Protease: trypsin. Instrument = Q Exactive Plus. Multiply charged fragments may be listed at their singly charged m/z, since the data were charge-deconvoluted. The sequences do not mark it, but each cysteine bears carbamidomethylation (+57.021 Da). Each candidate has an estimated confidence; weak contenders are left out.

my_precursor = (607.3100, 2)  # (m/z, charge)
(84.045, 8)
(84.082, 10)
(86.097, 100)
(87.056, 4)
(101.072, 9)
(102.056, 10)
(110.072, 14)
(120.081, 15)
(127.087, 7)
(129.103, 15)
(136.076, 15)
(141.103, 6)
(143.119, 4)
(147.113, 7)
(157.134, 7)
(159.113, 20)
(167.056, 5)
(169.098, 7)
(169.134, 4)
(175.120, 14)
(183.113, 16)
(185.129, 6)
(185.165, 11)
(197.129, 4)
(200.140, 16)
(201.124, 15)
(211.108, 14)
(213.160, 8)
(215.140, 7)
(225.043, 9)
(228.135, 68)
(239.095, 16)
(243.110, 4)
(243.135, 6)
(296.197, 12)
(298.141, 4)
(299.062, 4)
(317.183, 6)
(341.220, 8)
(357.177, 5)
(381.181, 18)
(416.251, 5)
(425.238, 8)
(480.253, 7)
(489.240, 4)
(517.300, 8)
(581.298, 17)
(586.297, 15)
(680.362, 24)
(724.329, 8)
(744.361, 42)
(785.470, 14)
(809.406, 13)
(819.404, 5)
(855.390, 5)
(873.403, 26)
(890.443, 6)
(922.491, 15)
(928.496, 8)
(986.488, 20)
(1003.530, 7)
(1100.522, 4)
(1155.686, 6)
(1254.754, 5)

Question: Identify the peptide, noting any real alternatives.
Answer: LNLEYTVM[Oxidation]SK, probability 0.99

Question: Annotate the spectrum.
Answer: 84.05 [imm(E-H2O)], 84.08 [imm(K-NH3)], 86.10 [imm(L/I)], 87.06 [imm(N)], 102.06 [imm(E)], 129.10 [y1-H2O], 136.08 [imm(Y)], 147.11 [y1], 183.11 [TV-H2O internal], 200.14 [a2], 201.12 [TV internal], 211.11 [b2-NH3], 215.14 [LE-CO internal], 228.14 [b2], 243.14 [LE internal], 317.18 [y3-CH4SO], 341.22 [b3], 357.18 [NLE internal], 381.18 [y3], 416.25 [y4-CH4SO], 480.25 [y4], 517.30 [y5-CH4SO], 581.30 [y5], 680.36 [y6-CH4SO], 744.36 [y6], 809.41 [y7-CH4SO], 855.39 [y7-H2O], 873.40 [y7], 922.49 [y8-CH4SO], 986.49 [y8]